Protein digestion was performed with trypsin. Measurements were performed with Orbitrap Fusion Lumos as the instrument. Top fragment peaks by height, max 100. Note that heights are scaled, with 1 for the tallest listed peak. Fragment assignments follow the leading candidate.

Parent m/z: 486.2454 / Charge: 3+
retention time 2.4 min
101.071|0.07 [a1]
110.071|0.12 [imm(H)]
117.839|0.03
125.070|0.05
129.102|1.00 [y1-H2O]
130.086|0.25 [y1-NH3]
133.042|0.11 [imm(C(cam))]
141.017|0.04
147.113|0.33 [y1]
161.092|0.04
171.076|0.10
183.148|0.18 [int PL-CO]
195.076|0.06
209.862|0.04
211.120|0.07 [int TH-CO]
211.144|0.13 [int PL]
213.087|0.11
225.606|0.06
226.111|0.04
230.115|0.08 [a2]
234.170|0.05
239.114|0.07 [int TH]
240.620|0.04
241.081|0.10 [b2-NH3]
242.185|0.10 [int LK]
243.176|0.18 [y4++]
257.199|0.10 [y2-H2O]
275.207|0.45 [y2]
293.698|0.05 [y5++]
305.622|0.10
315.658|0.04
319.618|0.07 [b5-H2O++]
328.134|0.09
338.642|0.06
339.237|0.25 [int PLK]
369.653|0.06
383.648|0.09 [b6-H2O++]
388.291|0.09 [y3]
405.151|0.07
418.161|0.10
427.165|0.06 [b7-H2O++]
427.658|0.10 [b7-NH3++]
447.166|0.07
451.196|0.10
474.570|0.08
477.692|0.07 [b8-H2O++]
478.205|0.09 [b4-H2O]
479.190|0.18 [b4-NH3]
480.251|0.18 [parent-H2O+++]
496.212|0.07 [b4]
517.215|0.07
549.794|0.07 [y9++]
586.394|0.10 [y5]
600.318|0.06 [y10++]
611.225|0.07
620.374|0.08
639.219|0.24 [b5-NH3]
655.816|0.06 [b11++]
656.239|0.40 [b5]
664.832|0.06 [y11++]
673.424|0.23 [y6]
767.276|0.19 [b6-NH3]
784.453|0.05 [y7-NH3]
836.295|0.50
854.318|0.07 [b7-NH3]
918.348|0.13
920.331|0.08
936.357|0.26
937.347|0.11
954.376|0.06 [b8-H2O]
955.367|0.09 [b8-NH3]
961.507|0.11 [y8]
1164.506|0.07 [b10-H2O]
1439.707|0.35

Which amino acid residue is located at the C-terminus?
Lysine, K.

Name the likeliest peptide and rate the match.
QETHC(cam)QSTPLKK
Confidence in the match: 99%
Runners-up: none in contention

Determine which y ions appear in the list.
y1, y2, y3, y4, y5, y6, y8, y9, y10 and y11.

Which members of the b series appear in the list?
b4, b5 and b11.

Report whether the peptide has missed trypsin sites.
Yes, 1; the enzyme did not cut after K11.